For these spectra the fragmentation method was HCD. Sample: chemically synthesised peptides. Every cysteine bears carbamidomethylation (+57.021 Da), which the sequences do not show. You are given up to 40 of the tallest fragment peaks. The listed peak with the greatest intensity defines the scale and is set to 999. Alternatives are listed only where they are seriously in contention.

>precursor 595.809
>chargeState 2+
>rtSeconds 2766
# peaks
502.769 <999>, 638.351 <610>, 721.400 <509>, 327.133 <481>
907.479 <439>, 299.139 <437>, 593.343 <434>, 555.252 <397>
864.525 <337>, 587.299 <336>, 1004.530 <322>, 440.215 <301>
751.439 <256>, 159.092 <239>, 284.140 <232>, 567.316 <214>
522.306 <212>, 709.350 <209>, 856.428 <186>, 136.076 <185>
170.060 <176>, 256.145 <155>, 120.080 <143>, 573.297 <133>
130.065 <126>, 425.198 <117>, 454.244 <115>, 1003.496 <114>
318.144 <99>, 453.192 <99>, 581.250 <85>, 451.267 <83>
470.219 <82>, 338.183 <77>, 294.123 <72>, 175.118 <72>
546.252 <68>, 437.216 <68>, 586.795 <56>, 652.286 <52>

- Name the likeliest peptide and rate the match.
    WPWQAAIYR 0.99

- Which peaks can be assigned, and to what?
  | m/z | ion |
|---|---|
| 502.769 | y8++ |
| 721.400 | y6 |
| 907.479 | y7 |
| 593.343 | y5 |
| 587.299 | p-NH3++ |
| 1004.530 | y8 |
| 159.092 | imm. W |
| 284.140 | b2 |
| 522.306 | y4 |
| 136.076 | imm. Y |
| 256.145 | a2 |
| 454.244 | y7++ |
| 581.250 | b4-NH3 |
| 451.267 | y3 |
| 470.219 | b3 |
| 338.183 | y2 |
| 175.118 | y1 |
| 652.286 | b5-NH3 |

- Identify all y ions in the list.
  y1, y2, y3, y4, y5, y6, y7 and y8.

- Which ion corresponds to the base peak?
  m/z 502.769, ion y8++, the last 8 residues (PWQAAIYR), charge 2+.

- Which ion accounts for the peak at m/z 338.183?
  Identity of m/z 338.183: y2 - the last 2 residues (YR), charge 1+.